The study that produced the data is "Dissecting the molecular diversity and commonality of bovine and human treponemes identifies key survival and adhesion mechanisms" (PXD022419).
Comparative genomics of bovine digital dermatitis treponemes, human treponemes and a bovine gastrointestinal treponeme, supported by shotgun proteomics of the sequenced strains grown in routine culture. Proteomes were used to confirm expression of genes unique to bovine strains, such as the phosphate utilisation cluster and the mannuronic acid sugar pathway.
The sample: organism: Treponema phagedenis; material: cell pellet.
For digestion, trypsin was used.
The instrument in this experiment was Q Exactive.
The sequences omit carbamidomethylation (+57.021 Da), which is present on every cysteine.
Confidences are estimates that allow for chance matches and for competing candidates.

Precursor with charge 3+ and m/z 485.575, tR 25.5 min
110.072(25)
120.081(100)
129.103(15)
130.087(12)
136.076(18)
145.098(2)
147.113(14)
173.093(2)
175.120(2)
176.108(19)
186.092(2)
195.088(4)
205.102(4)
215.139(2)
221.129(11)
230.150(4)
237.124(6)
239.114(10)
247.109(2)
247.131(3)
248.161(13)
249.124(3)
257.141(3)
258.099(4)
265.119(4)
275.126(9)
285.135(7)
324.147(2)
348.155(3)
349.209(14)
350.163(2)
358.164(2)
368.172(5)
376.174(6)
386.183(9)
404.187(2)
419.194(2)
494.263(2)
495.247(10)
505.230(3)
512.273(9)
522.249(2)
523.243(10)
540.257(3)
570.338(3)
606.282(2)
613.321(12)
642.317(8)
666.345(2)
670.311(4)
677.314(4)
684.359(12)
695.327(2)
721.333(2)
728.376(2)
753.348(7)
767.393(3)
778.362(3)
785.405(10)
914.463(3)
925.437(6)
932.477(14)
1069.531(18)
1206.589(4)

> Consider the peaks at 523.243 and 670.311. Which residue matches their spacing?
The spacing comes out at 147.068. That corresponds to phenylalanine (F), residue mass 147.068.

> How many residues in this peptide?
Its length is 12 residues.

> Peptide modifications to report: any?
Negative.

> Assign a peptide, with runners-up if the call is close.
FTHHFTATYTTK (confidence 0.99)

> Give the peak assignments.
imm(H) 110.072
imm(F) 120.081
y1-H2O 129.103
y1-NH3 130.087
imm(Y) 136.076
int TA-CO 145.098
y1 147.113
int TA 173.093
a2 221.129
y2-H2O 230.150
int TY-CO 237.124
int TH 239.114
int TY-H2O 247.109
int HH-CO 247.131
y2 248.161
b2 249.124
int HF-CO 257.141
int TY 265.119
int HH 275.126
int HF 285.135
y3 349.209
int THH-H2O 358.164
b3-H2O 368.172
int THH 376.174
b3 386.183
y4-H2O 494.263
y4-NH3 495.247
b4-H2O 505.230
y4 512.273
b4 523.243
y5 613.321
a5 642.317
y6-H2O 666.345
b5 670.311
y6 684.359
b6-H2O 753.348
y7-H2O 767.393
y7 785.405
y8-H2O 914.463
b8-H2O 925.437
y8 932.477
y9 1069.531
y10 1206.589

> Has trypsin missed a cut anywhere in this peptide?
No.

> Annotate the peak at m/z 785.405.
m/z 785.405 = y7; the last 7 residues (TATYTTK), charge 1+.

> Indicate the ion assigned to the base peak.
The peak at m/z 120.081 is assigned to imm(F), which represents the immonium ion of phenylalanine.